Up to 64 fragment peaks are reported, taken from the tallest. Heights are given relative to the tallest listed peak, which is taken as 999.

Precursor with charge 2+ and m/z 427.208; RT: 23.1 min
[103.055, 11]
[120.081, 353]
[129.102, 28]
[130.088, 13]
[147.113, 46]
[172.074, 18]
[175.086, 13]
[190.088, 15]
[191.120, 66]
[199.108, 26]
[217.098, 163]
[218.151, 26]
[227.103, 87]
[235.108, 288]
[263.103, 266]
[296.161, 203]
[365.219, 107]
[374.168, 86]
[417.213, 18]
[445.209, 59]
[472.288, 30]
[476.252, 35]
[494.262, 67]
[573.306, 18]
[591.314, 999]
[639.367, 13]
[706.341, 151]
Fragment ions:
120.08	Imm-F
129.10	y(1)-H2O
130.09	y(1)-NH3
147.11	y(1)
199.11	internal-PE-CO
218.15	y(2)
227.10	internal-PE
235.11	a(2)
263.10	b(2)
296.16	y(5)++
365.22	y(3)
374.17	internal-PEF
445.21	internal-PEFA
476.25	y(4)-H2O
494.26	y(4)
573.31	y(5)-H2O
591.31	y(5)
706.34	y(6)
Top candidate: FDPEFAK
Est. probability: 99%
Theoretical neutral mass: 852.4018 Da
Protein match: Bifunctional aspartokinase/homoserine dehydrogenase 1, chloroplastic-like (LOC101496985, A0A1S2YH01)
Location: 818-824
Taxon: Cicer arietinum
Measured neutral mass: 852.401 Da
Stretches of unproven order: none

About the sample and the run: The origin of the sample is Cicer arietinum. Phosphoproteome study of chickpea seeds across three sequential developmental phases (nutrient synthesis, accumulation and utilization), spanning the photoheterotrophic developing seed to mature and germinating seeds. TiO2-enriched phosphopeptides from each phase were analysed in triplicate. Digestion of the proteins employed trypsin. MS instrument: TripleTOF 6600.